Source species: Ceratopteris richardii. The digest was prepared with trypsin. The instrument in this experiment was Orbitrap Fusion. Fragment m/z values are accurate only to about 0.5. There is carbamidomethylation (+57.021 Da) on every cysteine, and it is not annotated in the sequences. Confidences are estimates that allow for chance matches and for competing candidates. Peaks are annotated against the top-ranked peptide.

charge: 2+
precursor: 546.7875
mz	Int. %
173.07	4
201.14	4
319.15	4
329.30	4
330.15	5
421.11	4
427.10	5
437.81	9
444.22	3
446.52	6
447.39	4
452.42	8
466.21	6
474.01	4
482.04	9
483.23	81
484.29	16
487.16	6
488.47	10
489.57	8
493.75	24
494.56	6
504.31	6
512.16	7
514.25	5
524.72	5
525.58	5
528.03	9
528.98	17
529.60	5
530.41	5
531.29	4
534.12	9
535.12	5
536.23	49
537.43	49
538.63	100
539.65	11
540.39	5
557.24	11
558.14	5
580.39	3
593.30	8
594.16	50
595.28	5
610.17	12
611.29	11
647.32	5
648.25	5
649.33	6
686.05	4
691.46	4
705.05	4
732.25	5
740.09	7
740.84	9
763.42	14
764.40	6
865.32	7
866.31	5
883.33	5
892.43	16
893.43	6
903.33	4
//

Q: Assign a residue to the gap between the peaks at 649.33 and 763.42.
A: The gap amounts to 114.09; the matching residue is asparagine (N) at residue mass 114.04.

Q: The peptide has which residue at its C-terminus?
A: Arginine, R.

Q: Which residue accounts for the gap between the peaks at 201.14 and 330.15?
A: The two peaks differ by 129.01; this matches glutamate (E), residue mass 129.04.

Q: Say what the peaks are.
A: y4 536.23, y5 649.33, y6 763.42, y7 892.43, b2 201.14, b3 330.15, b4 444.22, b5 557.24, y3-H2O 421.11, y7-H2O++ 437.81, b4-NH3 427.10, a2 173.07, precursor-NH3++ 538.63, b5 isotope 558.14, y6 isotope 764.40, y7 isotope 893.43

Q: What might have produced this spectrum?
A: SLENLPTYR
Estimated confidence: 0.90

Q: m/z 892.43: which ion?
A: The ion y7 gives the peak at m/z 892.43; it corresponds to the last 7 residues (ENLPTYR), charge 1+.

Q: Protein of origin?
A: Alpha-N-acetylglucosaminidase (KP509_08G024500, A0A8T2U6N3), residues 587 to 595.